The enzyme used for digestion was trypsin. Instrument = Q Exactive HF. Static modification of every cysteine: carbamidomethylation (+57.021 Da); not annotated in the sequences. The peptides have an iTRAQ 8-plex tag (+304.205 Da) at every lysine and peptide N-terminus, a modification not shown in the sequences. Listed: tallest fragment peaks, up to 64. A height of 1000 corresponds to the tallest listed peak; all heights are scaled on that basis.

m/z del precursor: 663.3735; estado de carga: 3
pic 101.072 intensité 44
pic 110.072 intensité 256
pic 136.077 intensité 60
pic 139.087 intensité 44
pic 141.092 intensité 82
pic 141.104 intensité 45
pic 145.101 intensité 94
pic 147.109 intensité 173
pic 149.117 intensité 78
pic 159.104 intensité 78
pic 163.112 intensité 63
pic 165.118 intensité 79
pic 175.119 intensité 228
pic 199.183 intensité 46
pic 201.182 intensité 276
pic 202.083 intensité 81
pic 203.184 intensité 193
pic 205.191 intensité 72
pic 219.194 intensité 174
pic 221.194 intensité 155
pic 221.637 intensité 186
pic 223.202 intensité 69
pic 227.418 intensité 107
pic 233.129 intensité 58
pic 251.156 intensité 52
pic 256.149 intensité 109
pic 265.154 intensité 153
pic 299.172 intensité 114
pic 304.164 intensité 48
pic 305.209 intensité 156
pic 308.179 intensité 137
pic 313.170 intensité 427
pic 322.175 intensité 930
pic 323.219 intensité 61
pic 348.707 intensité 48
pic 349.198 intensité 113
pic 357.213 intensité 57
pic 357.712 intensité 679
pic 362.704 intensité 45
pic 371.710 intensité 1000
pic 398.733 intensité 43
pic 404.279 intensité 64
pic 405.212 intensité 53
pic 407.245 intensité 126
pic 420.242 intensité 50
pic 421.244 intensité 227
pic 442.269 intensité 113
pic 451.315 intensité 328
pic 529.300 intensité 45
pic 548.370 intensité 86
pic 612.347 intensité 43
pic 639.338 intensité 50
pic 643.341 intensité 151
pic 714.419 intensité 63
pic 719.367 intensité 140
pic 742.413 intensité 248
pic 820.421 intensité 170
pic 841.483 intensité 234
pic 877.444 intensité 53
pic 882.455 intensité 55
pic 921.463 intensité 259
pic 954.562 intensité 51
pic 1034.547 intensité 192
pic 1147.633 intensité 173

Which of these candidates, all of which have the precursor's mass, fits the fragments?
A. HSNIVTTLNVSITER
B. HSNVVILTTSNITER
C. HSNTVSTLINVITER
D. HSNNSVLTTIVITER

Select B (HSNVVILTTSNITER). Ion types: b and y; matched: 9 for A, 19 for B, 9 for C and 9 for D.

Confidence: 0.99
Fragment annotation: 110.072 (imm H); 175.119 (y1); 202.083 (internal-SN); 221.637 (b1++); 256.149 (b2-H2O++); 265.154 (b2++); 304.164 (y2); 313.170 (b3-H2O++); 322.175 (b3++); 362.704 (b4-H2O++); 371.710 (b4++); 405.212 (y3); 421.244 (b5++); 442.269 (b1); 529.300 (b2); 643.341 (b3); 714.419 (a4); 719.367 (y6); 742.413 (b4); 820.421 (y7); 841.483 (b5); 921.463 (y8); 954.562 (b6); 1034.547 (y9); 1147.633 (y10)